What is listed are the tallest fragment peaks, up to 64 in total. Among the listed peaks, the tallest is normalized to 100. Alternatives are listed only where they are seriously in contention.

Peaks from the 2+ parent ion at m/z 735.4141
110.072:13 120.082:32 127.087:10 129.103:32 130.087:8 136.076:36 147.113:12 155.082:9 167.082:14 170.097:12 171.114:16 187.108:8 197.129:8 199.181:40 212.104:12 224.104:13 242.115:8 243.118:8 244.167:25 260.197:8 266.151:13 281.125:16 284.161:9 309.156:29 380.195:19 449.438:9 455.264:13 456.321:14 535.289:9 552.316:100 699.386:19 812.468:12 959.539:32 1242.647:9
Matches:
* LGGPSVFIFPPNPK, probability 0.99
Chemical formula: C72H108N16O17
Theoretical neutral mass: 1468.8078 Da
Precursor mass error: +4.0 ppm
Peptide ends: one end was not made by the enzyme
Residues whose order the peaks leave open: L1-G2, G3-V6, P11-N12
Assigned peaks:
110.072 13 ?
120.082 32 Imm-F
127.087 10 int. GP-CO
129.103 32 y1-H2O
130.087 8 y1-NH3
136.076 36 ?
147.113 12 y1
155.082 9 int. GP
167.082 14 ?
170.097 12 ?
171.114 16 b2
187.108 8 int. SV
197.129 8 ?
199.181 40 ?
212.104 12 int. PN
224.104 13 int. GPS-H2O
242.115 8 int. GPS
243.118 8 ?
244.167 25 y2
260.197 8 ?
266.151 13 int. PSV-H2O
281.125 16 ?
284.161 9 int. PSV
309.156 29 int. PPN
380.195 19 ?
449.438 9 ?
455.264 13 y4
456.321 14 ?
535.289 9 y5-NH3
552.316 100 y5
699.386 19 y6
812.468 12 y7
959.539 32 y8
1242.647 9 ?

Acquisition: organism=Equus caballus. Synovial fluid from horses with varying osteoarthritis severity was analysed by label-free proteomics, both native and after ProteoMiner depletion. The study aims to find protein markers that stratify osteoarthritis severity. Experimental condition: material: synovial fluid; extract: ProteoMiner depleted. Protein digestion was performed with trypsin. MS instrument: Q Exactive.